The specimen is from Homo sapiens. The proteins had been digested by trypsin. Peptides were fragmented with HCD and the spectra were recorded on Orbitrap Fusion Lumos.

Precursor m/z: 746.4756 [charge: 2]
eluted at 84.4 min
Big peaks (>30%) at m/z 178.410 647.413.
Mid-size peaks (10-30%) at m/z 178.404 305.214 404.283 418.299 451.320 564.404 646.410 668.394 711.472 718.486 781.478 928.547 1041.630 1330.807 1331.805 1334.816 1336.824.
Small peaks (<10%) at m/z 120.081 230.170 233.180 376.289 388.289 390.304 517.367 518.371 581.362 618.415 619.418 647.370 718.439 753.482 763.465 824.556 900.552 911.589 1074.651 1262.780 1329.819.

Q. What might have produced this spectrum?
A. (+304.21)-LYSLFLK(+304.21)
ID confidence: 90%
Other candidates: (+304.21)-LYSIFIK(+304.21) (5%)

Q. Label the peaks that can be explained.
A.
- 120.081: immonium F
- 305.214: intact tag
- 390.304: a1
- 418.299: b1
- 451.320: y1
- 564.404: y2
- 581.362: b2
- 668.394: b3
- 711.472: y3
- 753.482: a4
- 763.465: b4-18
- 781.478: b4
- 824.556: y4
- 900.552: a5
- 911.589: y5
- 928.547: b5
- 1041.630: b6
- 1074.651: y6

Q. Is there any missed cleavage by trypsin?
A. No site was missed.

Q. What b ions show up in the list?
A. b1, b2, b3, b4, b5 and b6.